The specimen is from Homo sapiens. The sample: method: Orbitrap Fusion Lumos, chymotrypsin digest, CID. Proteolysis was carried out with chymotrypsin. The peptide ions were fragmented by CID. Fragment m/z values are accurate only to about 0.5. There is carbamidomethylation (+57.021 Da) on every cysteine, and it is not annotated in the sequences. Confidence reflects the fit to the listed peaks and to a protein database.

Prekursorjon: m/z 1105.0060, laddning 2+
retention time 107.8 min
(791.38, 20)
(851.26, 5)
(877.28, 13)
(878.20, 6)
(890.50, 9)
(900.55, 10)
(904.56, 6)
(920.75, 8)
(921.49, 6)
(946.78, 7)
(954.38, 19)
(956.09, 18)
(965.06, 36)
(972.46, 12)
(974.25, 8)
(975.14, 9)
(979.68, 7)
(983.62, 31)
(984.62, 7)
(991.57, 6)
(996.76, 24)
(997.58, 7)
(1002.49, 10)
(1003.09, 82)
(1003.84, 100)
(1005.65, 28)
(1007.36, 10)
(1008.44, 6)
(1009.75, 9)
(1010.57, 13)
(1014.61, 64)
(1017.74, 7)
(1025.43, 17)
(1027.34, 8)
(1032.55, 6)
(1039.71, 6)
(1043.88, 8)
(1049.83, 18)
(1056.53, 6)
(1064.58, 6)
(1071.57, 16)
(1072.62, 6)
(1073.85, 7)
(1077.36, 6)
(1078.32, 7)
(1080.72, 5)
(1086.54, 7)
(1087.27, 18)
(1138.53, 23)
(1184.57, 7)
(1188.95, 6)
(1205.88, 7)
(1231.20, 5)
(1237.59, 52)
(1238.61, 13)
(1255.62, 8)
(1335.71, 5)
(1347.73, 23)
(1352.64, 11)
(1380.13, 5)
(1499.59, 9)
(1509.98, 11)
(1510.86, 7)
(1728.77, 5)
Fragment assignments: y8+ (972.46), y9+ (1071.57), y10+ (1184.57), y11+ (1255.62), b9+ (954.38), b10+ (1025.43), b11+ (1138.53), b12+ (1237.59), b13+ (1352.64), b14+ (1499.59), b16+ (1728.77), b17++ (900.55), b18++ (965.06), b19++ (1014.61), b10-H2O+ (1007.36), b13-NH3+ (1335.71), y9+ isotope (1072.62)
Possible peptides:
1) HAQQDSTGEALVN(+0.98)FTQAEVY | 98%
Mods: deamidation on N13; Formula: C95H141N25O36; Taxon: Homo sapiens; Observed mass: 2207.997 Da